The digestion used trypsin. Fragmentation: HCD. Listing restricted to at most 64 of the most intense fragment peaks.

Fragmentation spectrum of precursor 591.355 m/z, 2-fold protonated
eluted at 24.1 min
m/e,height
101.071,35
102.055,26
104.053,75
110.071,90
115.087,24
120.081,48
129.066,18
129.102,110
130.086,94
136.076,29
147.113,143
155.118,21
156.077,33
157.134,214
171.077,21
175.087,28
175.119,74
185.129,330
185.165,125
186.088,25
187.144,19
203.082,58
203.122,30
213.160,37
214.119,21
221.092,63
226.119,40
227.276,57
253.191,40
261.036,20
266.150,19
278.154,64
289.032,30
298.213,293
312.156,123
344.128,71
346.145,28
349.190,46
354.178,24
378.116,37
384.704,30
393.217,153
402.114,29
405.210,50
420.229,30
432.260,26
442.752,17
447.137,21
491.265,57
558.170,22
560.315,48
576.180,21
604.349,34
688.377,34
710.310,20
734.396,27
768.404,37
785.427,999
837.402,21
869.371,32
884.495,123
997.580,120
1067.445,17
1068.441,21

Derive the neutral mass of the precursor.
The neutral mass is 1180.695 Da, from (m/z − 1.00728) × 2.

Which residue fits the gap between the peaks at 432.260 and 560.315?
The observed gap, 128.055, agrees with the residue mass of glutamine (Q), 128.059.

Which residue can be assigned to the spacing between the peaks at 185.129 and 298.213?
A difference of 113.084 is observed; it matches leucine or isoleucine (L/I), residue mass 113.084.

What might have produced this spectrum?
AILVPQQGVTR, 0.85; alternatively ALLVPQQGVTR, 0.15

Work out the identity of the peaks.
101.071 (immonium Q), 157.134 (a2+), 175.119 (y1+), 185.129 (b2+), 185.165 (internal LV-CO), 186.088 (internal QG), 213.160 (internal LV), 226.119 (internal PQ), 298.213 (b3+), 354.178 (internal PQQ), 384.704 (y7-NH3++), 393.217 (y7++), 432.260 (y4+), 442.752 (y8++), 560.315 (y5+), 688.377 (y6+), 768.404 (y7-NH3+), 785.427 (y7+), 884.495 (y8+), 997.580 (y9+)

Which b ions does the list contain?
b2 and b3.

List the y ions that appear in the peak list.
y1, y4, y5, y6, y7, y8 and y9.

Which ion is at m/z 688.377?
The signal at m/z 688.377 corresponds to y6+, namely the last 6 residues (QQGVTR), charge 1+.

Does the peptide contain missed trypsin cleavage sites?
No missed cleavages.